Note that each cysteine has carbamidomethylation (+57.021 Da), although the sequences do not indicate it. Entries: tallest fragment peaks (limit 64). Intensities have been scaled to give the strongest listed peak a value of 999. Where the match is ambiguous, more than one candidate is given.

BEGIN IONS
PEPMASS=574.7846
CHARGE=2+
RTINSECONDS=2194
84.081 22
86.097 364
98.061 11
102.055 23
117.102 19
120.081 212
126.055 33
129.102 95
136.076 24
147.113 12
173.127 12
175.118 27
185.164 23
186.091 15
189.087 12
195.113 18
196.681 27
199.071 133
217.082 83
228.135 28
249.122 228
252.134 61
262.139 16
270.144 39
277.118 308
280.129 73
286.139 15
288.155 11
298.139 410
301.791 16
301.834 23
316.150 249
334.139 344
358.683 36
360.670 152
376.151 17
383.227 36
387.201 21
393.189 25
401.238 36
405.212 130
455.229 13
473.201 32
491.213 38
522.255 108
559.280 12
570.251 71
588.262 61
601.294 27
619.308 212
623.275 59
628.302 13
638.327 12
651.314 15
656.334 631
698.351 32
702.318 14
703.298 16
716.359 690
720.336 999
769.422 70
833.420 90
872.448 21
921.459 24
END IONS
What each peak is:
y1+ +K 147.113
y2+ +D 262.139
y4+ +PY 522.255
y5+ +P 619.308
y6+ +P 716.359
y6++ 358.683
y8+ +GV 872.448
b2+ +FE 277.118
b3+ +G 334.139
y1-H2O+ 129.102
y5-H2O+ 601.294
y6-H2O+ 698.351
a2+ 249.122
int. EGV 286.139
int. PYD 376.151
int. PPPY 455.229
int. PPYD 473.201
int. PPPYD 570.251
immonium K-NH3 84.081
immonium E 102.055
immonium F 120.081
immonium Y 136.076
Best match: FEGVPPPYDK
How sure: 99%
Modified residues: none; Monoisotopic mass: 1147.5550 Da; Precursor mass error: -0.3 ppm; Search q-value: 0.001; From protein: 60S ribosomal protein L16 (SMACR_03924, A0A8S9A469); Residues: 107-116; Taxon: Sordaria macrospora; Precursor neutral mass: 1147.555 Da; Cleavage: one end was not made by the enzyme

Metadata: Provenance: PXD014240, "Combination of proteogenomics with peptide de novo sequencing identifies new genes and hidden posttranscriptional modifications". The analysed material came from Sordaria macrospora. Conditions of this sample: strain: R19027 (wild type); genotype: wild type; genome: PRJNA391581; material: mycelium; time: 7 days; medium: BMM liquid medium; method: trypsin digestion, pH 8. The protease here was trypsin.